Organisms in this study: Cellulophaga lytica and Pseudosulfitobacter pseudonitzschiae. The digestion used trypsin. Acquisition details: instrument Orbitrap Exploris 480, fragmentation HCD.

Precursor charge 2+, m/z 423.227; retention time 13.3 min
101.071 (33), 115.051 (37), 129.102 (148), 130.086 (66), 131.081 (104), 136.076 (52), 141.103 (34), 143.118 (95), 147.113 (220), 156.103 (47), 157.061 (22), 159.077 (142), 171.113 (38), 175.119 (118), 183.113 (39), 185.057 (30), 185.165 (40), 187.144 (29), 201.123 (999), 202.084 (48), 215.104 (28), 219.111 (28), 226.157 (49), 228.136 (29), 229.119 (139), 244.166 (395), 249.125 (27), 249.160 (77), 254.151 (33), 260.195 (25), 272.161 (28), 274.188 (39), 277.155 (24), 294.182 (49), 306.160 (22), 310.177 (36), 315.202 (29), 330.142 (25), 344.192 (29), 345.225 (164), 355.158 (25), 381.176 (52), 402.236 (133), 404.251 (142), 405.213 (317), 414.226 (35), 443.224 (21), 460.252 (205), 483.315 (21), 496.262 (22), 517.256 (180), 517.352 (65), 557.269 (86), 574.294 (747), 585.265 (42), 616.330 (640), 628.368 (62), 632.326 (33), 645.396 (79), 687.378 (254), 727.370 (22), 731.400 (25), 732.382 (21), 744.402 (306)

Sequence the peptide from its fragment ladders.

A precursor at m/z 423.227 with charge 2+ means a neutral mass of 844.439 Da.

The y series is read from the C-terminus and starts from water plus a proton (19.018):
y1 175.119: +156.101 = R
y2 274.188: +99.069 = V
y3 345.225: +71.037 = A
y4 460.252: +115.027 = D
y5 574.294: +114.042 = N
y6 687.378: +113.084 = L/I
y7 744.402: +57.024 = G
Remainder from the last y ion to MH+: 101.04 = T

Reading from the N-terminal end, the b series starts at a proton (1.007):
b2 159.077: +158.070 = a gap that may be A + S, or G + T (this step gives no order)
b3 272.161: +113.084 = L/I

Spectrum assigned to TGLNDAVR (calc. 844.440 Da). The steps do not tell L from I, so the letters chosen there are not shown by the ladders.

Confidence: very strong
Assignments:
a2: 131.081
b2: 159.077
y1: 175.119
a3: 244.166
b3-H2O: 254.151
b3: 272.161
y2: 274.188
y6^2+: 344.192
y3: 345.225
parent-H2O^2+: 414.226
y4-NH3: 443.224
y4: 460.252
y5-NH3: 557.269
y5: 574.294
y6: 687.378
y7-NH3: 727.370
y7: 744.402